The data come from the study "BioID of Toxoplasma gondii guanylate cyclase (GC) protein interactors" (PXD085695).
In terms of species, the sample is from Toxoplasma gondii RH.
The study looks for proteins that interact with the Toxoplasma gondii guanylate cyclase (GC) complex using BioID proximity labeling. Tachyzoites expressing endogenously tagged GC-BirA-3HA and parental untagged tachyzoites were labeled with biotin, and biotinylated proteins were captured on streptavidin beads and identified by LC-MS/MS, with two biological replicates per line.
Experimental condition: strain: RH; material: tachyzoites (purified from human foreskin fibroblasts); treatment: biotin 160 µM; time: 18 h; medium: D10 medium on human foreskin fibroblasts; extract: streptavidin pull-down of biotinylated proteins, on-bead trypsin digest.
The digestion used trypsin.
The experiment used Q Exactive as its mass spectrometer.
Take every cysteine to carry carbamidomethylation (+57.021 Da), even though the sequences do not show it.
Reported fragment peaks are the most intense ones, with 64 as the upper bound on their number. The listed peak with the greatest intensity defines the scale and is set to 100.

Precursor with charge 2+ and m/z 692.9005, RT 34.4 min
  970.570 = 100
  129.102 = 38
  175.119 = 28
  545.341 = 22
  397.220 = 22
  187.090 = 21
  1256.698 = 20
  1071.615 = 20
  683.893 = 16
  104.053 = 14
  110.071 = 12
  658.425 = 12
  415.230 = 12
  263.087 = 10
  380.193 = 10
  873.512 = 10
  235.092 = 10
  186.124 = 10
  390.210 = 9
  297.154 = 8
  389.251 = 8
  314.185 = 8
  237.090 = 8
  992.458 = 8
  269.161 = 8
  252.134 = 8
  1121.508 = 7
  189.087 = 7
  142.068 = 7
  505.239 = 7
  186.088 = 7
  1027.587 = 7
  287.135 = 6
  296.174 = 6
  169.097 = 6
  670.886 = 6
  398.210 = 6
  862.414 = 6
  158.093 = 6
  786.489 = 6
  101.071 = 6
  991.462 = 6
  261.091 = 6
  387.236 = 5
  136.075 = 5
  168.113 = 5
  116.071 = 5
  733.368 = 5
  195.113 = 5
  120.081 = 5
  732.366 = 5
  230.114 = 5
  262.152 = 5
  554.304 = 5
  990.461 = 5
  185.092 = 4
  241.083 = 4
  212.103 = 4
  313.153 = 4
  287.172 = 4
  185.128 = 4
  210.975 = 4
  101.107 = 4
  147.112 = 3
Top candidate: KGQTPSQIGVTLR (99%)
Modified residues: none; Monoisotopic mass: 1383.7834 Da; Mass error: +2.2 ppm; Explained intensity: 57%; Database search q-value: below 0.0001; Protein match: 40S ribosomal protein S13, putative (BN1205_017665, A0A125YSG6); Protein positions: 43-55; Protein's organism: Toxoplasma gondii; Observed mass: 1383.786 Da; Residues whose order the peaks leave open: G9-V10, T11-L12
Peaks accounted for: immonium Q 101.071; a_1 101.107; y_1-17 158.093; b_2-18 168.113; b_2-17 169.097; y_1 175.119; internal PS 185.092; internal GQ 186.088; b_2 186.124; internal QT-18 212.103; internal QT 230.114; internal GQT 287.135; b_3-18 296.174; b_3-17 297.154; internal PSQ 313.153; b_3 314.185; a_4 387.236; y_3 389.251; b_4-18 397.220; b_4 415.230; y_5 545.341; y_6 658.425; precursor-18^2 683.893; y_7 786.489; y_8 873.512; y_9 970.570; y_10 1071.615; y_12 1256.698